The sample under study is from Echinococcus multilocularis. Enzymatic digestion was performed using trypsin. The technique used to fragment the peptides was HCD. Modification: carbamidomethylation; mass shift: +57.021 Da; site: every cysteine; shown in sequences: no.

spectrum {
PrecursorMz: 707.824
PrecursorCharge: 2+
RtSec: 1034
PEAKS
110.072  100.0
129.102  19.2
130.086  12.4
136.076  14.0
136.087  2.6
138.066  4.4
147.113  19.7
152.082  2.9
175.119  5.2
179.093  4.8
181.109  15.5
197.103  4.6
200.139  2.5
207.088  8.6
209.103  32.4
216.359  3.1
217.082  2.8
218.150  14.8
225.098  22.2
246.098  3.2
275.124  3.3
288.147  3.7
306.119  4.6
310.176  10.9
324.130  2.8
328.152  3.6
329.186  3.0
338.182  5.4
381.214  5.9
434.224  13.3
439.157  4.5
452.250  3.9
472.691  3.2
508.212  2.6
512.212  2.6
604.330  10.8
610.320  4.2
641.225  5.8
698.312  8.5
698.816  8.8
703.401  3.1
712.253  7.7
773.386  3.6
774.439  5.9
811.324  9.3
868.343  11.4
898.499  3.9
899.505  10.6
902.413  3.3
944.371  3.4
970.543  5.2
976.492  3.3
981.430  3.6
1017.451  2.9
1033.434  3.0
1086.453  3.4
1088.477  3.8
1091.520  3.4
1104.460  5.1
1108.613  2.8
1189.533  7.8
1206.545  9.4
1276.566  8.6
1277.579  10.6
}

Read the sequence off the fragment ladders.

A neutral mass of 1413.633 Da follows from the precursor at m/z 707.824 with charge 2+.

y series, read from the C-terminus, starting from water plus a proton (19.018):
y1 147.113: +128.095 = K
y2 218.150: +71.037 = A
y4 434.224: +216.074 = a gap that could be D + T, or E + S
y6 604.330: +170.106 = a gap that could be A + V, or G + L/I
y7 703.401: +99.071 = V
y8 774.439: +71.038 = A
y10 976.492: +202.053 = a gap that could be D + S
y11 1091.520: +115.028 = D
y12 1206.545: +115.025 = D
y13 1277.579: +71.034 = A
Mass difference, last y ion to MH+: 137.06 = H

Series: b; read from: N-terminus; start: a proton (1.007):
b2 209.103: +208.096 = a gap that could be A + H
b3 324.130: +115.027 = D
b4 439.157: +115.027 = D
b(n) 712.253: +273.096 = a gap that could be C(+57.02) + L/I, or S + W
b(n) 811.324: +99.071 = V
b(n) 868.343: +57.019 = G
b(n) 981.430: +113.087 = L/I

These steps get as far as HADD[202.053]AVGL[216.074]AK, leaving the gaps open. Mass does not tell L from I, so L stands for either.

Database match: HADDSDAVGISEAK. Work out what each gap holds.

202.053 Da is SD, whose residues add up to 202.059.
216.074 Da is SE, whose residues add up to 216.075.
Total: 1413.637 Da calculated, 1413.633 Da from the precursor.

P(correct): 99%
Fragment annotation: H immonium (110.072); y1-H2O (129.102); y1-NH3 (130.086); y1 (147.113); a2 (181.109); y2-H2O (200.139); b2 (209.103); internal SE (217.082); y2 (218.150); b3-H2O (306.119); b3 (324.130); y3-H2O (329.186); y4 (434.224); b4 (439.157); y6 (604.330); precursor-H2O 2+ (698.816); y7 (703.401); b7 (712.253); y8 (774.439); b8 (811.324); b9 (868.343); y10 (976.492); b10 (981.430); y11 (1091.520); y12-NH3 (1189.533); y12 (1206.545); y13 (1277.579)